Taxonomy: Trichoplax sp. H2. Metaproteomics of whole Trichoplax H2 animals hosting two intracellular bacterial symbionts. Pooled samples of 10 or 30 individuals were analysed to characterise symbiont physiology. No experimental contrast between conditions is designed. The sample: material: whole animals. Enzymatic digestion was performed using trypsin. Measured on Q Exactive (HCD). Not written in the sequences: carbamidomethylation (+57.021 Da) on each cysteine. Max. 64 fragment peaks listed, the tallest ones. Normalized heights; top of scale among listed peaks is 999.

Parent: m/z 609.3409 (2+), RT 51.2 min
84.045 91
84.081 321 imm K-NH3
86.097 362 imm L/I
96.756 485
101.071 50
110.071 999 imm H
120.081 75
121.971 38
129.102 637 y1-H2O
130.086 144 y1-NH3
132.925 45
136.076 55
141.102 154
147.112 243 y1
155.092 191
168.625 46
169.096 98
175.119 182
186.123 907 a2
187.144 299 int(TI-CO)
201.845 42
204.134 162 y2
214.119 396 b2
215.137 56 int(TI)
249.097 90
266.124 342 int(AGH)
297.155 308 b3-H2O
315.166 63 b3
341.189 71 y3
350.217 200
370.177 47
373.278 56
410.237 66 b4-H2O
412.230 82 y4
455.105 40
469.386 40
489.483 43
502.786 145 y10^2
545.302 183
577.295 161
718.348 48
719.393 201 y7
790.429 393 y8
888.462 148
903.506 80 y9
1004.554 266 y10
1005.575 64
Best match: NVTIAGHLAHGK, confident, 99%
PTMs: none; Calculated mass: 1216.6677 Da; Explained intensity: 71%; Bond coverage: 8 of 11; Protein: Tr-type G domain-containing protein (TRIADDRAFT_22861, B3RQS2); Location: 131-142; Order not shown by the fragments: N1-V2, G6-L8